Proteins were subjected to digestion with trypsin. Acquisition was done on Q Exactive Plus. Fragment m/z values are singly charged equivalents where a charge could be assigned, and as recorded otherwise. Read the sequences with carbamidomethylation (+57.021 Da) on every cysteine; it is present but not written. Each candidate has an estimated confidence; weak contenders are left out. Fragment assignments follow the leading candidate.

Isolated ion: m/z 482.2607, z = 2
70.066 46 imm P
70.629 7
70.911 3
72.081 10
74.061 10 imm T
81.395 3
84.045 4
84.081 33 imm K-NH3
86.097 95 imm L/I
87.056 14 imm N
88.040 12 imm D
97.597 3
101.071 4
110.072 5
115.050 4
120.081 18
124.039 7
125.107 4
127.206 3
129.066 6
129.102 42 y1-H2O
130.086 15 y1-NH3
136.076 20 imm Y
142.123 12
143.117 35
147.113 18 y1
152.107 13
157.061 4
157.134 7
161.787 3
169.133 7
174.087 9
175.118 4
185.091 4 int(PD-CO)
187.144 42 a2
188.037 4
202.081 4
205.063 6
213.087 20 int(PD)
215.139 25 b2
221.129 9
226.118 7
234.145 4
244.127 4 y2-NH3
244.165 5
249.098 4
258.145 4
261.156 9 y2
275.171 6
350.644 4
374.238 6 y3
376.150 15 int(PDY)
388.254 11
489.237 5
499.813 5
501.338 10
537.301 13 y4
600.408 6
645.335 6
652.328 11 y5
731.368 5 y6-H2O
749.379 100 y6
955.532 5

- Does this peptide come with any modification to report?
  The answer is no.

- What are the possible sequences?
  - LTPDYLNK (99%)